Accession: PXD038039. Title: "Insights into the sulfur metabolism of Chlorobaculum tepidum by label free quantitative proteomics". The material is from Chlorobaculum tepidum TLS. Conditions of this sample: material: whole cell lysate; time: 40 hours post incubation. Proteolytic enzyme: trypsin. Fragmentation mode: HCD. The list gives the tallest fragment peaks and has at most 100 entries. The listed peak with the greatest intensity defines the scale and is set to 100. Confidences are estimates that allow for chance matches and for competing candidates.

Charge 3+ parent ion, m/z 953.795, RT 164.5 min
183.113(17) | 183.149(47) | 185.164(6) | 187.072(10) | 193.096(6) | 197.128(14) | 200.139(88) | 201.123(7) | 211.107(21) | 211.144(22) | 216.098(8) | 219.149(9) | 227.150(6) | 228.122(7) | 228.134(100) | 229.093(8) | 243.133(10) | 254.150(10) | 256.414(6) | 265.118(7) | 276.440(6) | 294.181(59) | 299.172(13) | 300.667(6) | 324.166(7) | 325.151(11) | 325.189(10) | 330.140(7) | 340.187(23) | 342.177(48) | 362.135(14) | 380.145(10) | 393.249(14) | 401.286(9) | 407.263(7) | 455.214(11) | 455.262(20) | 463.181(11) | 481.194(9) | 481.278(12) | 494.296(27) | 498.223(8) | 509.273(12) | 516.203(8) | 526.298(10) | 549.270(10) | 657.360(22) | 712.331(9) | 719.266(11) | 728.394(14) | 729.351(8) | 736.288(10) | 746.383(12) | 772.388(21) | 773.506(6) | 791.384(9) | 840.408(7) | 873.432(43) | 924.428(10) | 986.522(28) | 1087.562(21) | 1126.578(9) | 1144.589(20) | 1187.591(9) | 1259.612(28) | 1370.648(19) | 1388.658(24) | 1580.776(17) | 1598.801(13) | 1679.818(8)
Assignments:
183.11 → internal TV-H2O
183.15 → internal PL-CO
187.07 → internal GE
197.13 → y3²⁺
200.14 → a2
201.12 → internal TV
211.11 → b2-NH3
211.14 → internal PL
216.10 → internal TN
228.13 → b2
229.09 → internal NN
243.13 → internal LE
265.12 → internal YT
294.18 → y2
299.17 → internal NLA
324.17 → b3-H2O
325.15 → b3-NH3
325.19 → internal NPL
330.14 → internal TNN
340.19 → internal PLE
342.18 → b3
362.14 → internal TDY-H2O
380.15 → internal TDY
393.25 → y3
455.21 → internal PLED
455.26 → b4
481.19 → internal TDYT
494.30 → y4
509.27 → b5-NH3
526.30 → b5
657.36 → y5
729.35 → b7-NH3
746.38 → b7
772.39 → y6
791.38 → y14-NH3²⁺
873.43 → y7
986.52 → y8
1087.56 → y9
1126.58 → y10-H2O
1144.59 → y10
1259.61 → y11
1370.65 → y12-H2O
1388.66 → y12
1580.78 → y14-H2O
1598.80 → y14
Potential peptides:
1. NLNLAGYGETNNPLEDGTLTDYTVFK [99%]
Modifications: none | Monoisotopic mass: 2858.3610 Da | Matched intensity: 82% | Bonds covered: 17 of 25 | Taxon: Chlorobaculum tepidum | Neutral mass: 2858.363 Da | Order not shown by the fragments: N1-L2, G6-Y7, G8-N12, P13-L14, F25-K26